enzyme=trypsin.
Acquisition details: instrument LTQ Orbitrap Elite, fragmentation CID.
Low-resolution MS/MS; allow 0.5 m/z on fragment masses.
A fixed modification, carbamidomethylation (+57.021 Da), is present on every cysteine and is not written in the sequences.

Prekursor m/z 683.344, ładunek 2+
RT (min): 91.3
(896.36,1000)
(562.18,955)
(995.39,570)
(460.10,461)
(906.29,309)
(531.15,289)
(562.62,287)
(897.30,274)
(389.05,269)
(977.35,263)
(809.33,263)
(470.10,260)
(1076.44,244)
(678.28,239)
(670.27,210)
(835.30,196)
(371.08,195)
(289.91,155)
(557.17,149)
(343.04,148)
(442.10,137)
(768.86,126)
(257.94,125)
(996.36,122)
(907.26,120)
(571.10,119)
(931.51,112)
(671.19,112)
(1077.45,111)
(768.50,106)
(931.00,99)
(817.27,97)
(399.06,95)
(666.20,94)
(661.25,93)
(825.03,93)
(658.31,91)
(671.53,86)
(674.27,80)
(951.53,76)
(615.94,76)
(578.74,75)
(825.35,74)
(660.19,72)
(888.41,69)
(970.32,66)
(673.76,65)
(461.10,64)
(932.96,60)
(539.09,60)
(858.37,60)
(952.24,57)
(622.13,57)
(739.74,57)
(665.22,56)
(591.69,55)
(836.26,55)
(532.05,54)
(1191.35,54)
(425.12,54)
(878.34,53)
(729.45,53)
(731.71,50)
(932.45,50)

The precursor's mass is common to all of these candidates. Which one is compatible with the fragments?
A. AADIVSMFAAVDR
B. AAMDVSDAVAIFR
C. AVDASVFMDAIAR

AADIVSMFAAVDR, option A.

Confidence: confident
Marked peaks:
257.94: b3
289.91: y2
343.04: a4
371.08: b4
389.05: y3
442.10: a5 or y4-H2O
460.10: y4
461.10: y4 isotope
470.10: b5
531.15: y5
532.05: y5 isotope
539.09: b6-H2O
557.17: b6
661.25: y6-NH3
670.27: b7-H2O
671.19: b7-H2O isotope
674.27: p-H2O(2+)
678.28: y6
809.33: y7
817.27: b8-H2O
835.30: b8
836.26: b8 isotope
888.41: b9-H2O
896.36: y8
897.30: y8 isotope
906.29: b9
907.26: b9 isotope
977.35: b10
995.39: y9
996.36: y9 isotope
1076.44: b11
1077.45: b11 isotope
1191.35: b12